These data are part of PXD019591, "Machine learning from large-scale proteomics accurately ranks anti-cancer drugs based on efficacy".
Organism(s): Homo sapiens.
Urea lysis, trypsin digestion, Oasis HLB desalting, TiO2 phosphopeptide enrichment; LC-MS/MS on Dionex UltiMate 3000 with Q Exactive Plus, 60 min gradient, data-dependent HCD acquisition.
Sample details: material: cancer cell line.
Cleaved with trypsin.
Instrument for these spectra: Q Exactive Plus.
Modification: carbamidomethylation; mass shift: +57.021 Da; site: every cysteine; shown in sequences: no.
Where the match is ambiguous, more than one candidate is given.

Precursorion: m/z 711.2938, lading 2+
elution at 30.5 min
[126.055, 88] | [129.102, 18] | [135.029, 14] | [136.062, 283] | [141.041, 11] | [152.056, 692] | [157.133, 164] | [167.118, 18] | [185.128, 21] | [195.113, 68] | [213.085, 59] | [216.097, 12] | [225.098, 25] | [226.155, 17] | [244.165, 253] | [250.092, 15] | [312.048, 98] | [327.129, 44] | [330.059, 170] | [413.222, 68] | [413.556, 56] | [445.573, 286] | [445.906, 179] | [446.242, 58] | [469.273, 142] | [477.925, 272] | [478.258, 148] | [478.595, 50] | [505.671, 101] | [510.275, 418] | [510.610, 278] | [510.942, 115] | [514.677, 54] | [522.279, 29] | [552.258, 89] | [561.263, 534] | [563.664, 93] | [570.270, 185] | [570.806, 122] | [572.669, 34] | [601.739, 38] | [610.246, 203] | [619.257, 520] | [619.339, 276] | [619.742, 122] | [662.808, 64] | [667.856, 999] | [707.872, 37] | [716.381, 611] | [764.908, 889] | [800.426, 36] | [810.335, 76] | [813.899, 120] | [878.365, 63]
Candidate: KAAS(+79.97)LT(+79.97)EDRDR
Conf.: 0.60
Next best: none of these (prob. 0.40)
Labelled peaks:
| m/z | ion |
|---|---|
| 561.263 | y4 |
| 878.365 | b8-H3PO4 |
| 446.242 | y3 |